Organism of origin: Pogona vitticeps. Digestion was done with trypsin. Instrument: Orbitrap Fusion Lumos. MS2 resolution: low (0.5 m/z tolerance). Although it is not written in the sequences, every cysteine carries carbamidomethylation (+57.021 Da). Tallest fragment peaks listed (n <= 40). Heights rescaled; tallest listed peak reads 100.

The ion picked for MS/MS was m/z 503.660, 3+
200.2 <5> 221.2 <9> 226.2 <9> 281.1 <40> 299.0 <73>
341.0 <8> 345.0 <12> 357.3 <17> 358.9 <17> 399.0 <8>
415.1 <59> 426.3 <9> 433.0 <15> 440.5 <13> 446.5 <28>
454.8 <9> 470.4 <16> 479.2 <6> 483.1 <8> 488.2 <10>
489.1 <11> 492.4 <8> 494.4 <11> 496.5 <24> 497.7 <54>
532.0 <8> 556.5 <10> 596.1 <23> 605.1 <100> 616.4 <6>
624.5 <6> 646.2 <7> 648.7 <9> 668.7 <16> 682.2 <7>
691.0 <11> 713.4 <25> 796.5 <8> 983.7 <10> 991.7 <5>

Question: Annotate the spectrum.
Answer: 796.5 -> y7; 399.0 -> y7^2; 299.0 -> y8^3 +P; 691.0 -> y13^2; 226.2 -> b2 +KP; 616.4 -> b6; 713.4 -> b7 +P; 357.3 -> b7^2; 426.3 -> y4-17; 624.5 -> b12-18^2; 497.7 -> precursor-18^3

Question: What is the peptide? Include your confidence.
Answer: KPPPPVPKKPAKPK
Certainty: 85%
Other possibilities: anything else, 15%

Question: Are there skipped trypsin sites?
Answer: 1, C-terminal to K8.